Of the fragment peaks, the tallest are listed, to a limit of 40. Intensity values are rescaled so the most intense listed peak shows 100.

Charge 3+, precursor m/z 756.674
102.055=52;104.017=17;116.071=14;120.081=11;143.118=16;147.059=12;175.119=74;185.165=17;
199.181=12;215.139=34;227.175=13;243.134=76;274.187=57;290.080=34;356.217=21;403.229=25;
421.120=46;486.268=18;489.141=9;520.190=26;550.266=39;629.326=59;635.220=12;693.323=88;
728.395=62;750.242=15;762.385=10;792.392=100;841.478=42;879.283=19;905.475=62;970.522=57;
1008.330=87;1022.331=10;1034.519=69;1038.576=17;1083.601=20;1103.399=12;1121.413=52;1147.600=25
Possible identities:
  C[+71.0371]DMVDDEELLELVE[+14.0157]M[+15.9949]EVR [40%]
Neutral mass: 2267.000 Da
Annotation: {"175.119": "y1", "274.187": "y2", "403.229": "y3", "550.266": "y4", "693.323": "y5", "792.392": "y6", "905.475": "y7", "1034.519": "y8", "1147.600": "y9", "290.080": "b2", "421.120": "b3", "520.190": "b4", "635.220": "b5", "750.242": "b6", "879.283": "b7", "1008.330": "b8", "1121.413": "b9", "486.268": "y4-CH4SO", "629.326": "y5-CH4SO", "728.395": "y6-CH4SO", "841.478": "y7-CH4SO", "970.522": "y8-CH4SO", "1083.601": "y9-CH4SO", "1103.399": "b9-H2O", "147.059": "a1", "199.181": "internal LL-CO", "215.139": "internal EL-CO", "227.175": "internal LL", "243.134": "internal EL", "356.217": "internal ELL", "102.055": "Imm-E"}

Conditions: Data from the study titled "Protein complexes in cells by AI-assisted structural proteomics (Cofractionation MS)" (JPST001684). The sample under study is from Bacillus subtilis subsp. subtilis str. 168. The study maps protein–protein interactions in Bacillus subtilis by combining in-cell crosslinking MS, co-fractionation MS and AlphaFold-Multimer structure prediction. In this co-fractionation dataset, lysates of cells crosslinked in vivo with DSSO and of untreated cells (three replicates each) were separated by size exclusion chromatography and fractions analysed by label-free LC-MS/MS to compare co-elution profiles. Conditions of this sample: strain: 168. Cleaved with trypsin. Acquisition instrument: Q Exactive.